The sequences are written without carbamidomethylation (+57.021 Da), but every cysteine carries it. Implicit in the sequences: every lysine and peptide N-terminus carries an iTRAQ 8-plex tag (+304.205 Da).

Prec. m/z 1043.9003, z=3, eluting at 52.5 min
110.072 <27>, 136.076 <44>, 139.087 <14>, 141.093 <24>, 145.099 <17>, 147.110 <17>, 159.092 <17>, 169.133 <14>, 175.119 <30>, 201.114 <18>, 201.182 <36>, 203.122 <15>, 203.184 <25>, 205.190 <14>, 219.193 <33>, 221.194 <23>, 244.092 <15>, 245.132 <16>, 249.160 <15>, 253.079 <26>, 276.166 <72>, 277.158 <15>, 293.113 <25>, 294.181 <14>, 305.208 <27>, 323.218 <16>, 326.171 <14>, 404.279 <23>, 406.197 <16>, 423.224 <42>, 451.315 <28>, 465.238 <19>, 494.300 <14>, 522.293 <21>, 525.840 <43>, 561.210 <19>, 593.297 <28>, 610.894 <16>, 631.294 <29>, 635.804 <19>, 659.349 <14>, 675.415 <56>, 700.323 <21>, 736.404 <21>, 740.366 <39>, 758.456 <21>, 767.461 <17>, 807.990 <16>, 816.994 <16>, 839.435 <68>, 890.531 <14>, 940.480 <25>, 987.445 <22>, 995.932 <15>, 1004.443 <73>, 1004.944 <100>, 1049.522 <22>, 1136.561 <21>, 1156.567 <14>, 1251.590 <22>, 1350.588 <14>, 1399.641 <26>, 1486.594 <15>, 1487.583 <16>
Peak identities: y1 175.119, y2 276.166, b1 404.279, b4^2+ 525.840, b6^2+ 610.894, b7^2+ 675.415, y6 736.404, y13-H2O^2+ 740.366, b9-H2O^2+ 758.456, b9^2+ 767.461, b10-H2O^2+ 807.990, b10^2+ 816.994, b11^2+ 890.531, y9 1049.522, y10 1136.561, y11 1251.590
Sequences that fit: {"VKVDGLEPSVFVDSPTDFVVDTR": "99%"}
Intensity explained: 28%; Backbone bonds with an ion: 13 of 22; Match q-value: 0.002; From protein: Putative filamin-A isoform X3 (C7M84_021887, A0A423U897); Position in protein: 719-741

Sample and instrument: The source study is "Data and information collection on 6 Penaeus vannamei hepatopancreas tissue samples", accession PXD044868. Organism: Penaeus vannamei. Protease for the digest: trypsin. Data acquired on Q Exactive HF.